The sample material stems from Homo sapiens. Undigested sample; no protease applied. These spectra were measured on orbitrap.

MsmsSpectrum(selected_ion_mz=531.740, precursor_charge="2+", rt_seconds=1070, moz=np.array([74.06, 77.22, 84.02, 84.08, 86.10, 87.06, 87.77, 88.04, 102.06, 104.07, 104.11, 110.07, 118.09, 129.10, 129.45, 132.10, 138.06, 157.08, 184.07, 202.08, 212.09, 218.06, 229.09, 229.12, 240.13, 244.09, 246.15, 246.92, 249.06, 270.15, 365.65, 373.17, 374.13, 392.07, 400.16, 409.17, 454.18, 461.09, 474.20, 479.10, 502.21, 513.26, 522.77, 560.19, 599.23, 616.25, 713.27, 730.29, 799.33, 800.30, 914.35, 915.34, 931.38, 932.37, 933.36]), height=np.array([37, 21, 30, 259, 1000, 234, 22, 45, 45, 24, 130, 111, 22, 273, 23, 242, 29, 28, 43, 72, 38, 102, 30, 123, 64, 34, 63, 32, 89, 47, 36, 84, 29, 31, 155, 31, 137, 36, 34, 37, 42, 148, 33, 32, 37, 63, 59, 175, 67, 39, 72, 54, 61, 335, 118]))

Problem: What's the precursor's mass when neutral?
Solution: First m/z − 1.00728, then × 2: 1061.465 Da.

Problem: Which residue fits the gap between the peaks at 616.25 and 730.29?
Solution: The difference is 114.04, which corresponds to asparagine (N), residue mass 114.04.

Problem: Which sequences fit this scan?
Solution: KEDENNSNI - 99%

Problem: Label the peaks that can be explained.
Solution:
86.10 → L/I immonium
84.08 → K-NH3 immonium
132.10 → y1+
87.06 → N immonium
730.29 → b6+
400.16 → b7-H2O++
229.12 → y2-NH3+
373.17 → b3+
914.35 → b8-NH3+
202.08 → int(NS)
799.33 → b7-H2O+
240.13 → b2-H2O+
616.25 → b5+
246.15 → y2+
931.38 → b8+
713.27 → b6-NH3+
102.06 → E immonium
88.04 → D immonium
184.07 → int(NS-H2O)
502.21 → b4+
800.30 → b7-NH3+
599.23 → b5-NH3+
365.65 → b6++
244.09 → int(EN)
409.17 → b7++
229.09 → int(NN)

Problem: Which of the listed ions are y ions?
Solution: y1 and y2.

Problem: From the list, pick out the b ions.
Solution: b3, b4, b5, b6, b7 and b8.

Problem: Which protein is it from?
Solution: Outer kinetochore KNL1 complex subunit KNL1 (KNL1, Q8NG31), residues 288 to 296.